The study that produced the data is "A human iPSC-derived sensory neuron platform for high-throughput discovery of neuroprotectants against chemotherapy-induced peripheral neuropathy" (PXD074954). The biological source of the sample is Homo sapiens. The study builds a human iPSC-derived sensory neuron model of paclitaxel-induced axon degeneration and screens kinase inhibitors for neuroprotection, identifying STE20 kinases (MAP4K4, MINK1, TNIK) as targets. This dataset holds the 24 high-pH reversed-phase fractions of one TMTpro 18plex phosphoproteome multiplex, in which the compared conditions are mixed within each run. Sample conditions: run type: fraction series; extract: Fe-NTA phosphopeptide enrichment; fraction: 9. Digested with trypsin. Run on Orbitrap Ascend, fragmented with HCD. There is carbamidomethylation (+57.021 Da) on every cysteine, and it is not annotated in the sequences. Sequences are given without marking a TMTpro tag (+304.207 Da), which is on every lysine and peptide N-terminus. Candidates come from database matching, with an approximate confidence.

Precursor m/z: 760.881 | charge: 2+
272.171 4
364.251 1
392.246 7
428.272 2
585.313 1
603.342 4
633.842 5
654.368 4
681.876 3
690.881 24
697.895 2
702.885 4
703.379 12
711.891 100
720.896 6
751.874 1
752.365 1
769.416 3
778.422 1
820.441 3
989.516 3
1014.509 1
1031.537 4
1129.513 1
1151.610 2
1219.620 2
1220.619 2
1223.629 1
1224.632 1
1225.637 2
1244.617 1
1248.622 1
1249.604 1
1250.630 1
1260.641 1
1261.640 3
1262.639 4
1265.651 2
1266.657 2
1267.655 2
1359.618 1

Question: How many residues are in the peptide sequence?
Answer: Number of residues: 10.

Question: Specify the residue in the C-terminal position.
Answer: Arginine, written R.

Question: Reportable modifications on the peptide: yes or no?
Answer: Yes: phosphorylation on S5.

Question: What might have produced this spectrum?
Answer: SPNPS(ph)PERPR (secure)

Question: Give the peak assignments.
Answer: 272.171 y2, 364.251 a1, 392.246 b1, 428.272 y3, 603.342 b3, 654.368 y5, 711.891 prec-H3PO4^2, 751.874 prec-H2O^2, 752.365 prec-NH3^2, 769.416 b5-H3PO4, 820.441 y7-H3PO4, 1031.537 y9-H3PO4, 1129.513 y9, 1151.610 b8-H3PO4

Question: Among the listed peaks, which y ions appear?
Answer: y2, y3, y5 and y9.